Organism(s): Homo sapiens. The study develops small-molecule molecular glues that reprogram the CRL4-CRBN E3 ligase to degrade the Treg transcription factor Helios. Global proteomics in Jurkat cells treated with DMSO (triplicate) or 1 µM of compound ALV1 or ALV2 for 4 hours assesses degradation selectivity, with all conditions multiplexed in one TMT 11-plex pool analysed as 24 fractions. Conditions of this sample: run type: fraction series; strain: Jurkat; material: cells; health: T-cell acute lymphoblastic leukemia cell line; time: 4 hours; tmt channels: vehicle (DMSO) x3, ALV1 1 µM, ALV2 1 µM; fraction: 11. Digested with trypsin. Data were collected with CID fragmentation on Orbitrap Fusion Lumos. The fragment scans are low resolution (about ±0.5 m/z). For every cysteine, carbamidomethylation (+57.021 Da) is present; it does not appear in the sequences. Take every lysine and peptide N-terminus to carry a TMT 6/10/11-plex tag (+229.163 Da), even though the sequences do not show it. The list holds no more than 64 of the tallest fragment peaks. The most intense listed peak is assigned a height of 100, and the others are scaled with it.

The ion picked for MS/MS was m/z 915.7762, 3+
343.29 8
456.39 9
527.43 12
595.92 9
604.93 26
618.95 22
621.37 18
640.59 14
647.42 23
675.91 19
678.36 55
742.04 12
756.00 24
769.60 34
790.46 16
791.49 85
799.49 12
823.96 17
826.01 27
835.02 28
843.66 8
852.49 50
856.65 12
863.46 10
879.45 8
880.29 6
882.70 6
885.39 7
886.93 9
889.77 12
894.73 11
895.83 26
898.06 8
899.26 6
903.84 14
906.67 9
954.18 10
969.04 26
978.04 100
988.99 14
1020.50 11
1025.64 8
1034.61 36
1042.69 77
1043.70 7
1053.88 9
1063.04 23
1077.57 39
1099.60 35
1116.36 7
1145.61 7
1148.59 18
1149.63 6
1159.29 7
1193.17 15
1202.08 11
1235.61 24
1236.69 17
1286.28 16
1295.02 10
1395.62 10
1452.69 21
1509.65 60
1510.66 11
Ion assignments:
621.37 → y5+
678.36 → y6+
791.49 → y7+
1020.50 → y9+
1077.57 → y10+
1148.59 → y11+
1235.61 → y12+
1395.62 → y13+
1452.69 → y14+
1509.65 → y15+
823.96 → y16++
852.49 → y17++
988.99 → y20++
1145.61 → y23++
1202.08 → y24++
343.29 → b1+
456.39 → b2+
527.43 → b3+
640.59 → b4+
769.60 → b5+
856.65 → b6+
1042.69 → b8+
1099.60 → b9+
647.42 → b11++
675.91 → b12++
799.49 → b14++
835.02 → b15++
863.46 → b16++
978.04 → b18++
1034.61 → b19++
1063.04 → b20++
1286.28 → b24++
790.46 → b14-H2O++
826.01 → b15-H2O++
969.04 → b18-H2O++
1193.17 → b22++ or y24-H2O++
1043.70 → b8+ isotope
1149.63 → y11+ isotope
1510.66 → y15+ isotope
Matches:
* ILALESADGHGGCSAGNDIGPYGER - secure, 99%
Modifications: only the fixed ones
Molecular formula: C112[13C]4H182N33[15N]O41S
Theoretical neutral mass: 2744.3027 Da
Precursor error: +1.5 ppm
Matched intensity: 78%
Bond coverage: 19 of 24
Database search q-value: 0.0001
Observed mass: 2744.307 Da